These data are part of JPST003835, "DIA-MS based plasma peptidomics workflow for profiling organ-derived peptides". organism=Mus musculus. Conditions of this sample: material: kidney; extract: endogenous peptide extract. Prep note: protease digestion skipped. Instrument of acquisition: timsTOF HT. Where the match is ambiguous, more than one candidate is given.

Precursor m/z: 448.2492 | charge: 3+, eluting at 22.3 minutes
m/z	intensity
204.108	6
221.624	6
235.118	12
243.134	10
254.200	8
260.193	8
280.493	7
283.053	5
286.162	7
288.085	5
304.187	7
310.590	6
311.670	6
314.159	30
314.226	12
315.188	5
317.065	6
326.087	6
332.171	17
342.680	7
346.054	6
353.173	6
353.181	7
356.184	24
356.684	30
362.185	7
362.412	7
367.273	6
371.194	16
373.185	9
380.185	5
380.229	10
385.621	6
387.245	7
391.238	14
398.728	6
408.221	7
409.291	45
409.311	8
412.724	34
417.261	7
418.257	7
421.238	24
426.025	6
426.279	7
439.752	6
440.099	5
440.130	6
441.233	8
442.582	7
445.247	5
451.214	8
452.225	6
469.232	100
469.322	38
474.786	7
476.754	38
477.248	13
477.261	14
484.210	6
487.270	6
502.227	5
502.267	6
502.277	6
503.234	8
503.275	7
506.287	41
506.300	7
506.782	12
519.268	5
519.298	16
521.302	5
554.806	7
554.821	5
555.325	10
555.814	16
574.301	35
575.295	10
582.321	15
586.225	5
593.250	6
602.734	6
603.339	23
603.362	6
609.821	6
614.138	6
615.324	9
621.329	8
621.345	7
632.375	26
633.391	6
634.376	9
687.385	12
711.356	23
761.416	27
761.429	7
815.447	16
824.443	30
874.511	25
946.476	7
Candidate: HPPHIEIQMLK
Estimated probability: 99%
Other candidates: none found
Molecular formula: C61H99N17O15S; Mass error: +2.3 ppm; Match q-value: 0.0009; Source protein: Beta-2-microglobulin (B2m, P01887); Protein positions: 51-61; Species: Mus musculus; Observed mass: 1341.726 Da; Order not shown by the fragments: L10-K11
Assigned peaks: 260.19 is y2, 391.24 is y3, 519.30 is y4, 632.38 is y5, 761.43 is y6, 874.51 is y7, 506.29 is y8++, 554.81 is y9++, 603.34 is y10++, 235.12 is b2, 332.17 is b3, 469.23 is b4, 582.32 is b5, 711.36 is b6, 356.18 is b6++, 824.44 is b7, 412.72 is b7++, 476.75 is b8++, 502.27 is y4-NH3, 314.16 is b3-H2O, 451.21 is b4-H2O, 441.23 is a4, 243.13 is int. IE, 353.18 is int. EIQ-H2O, 371.19 is int. EIQ, 477.25 is int. PHIE, 574.30 is int. PPHIE, 687.39 is int. PPHIEI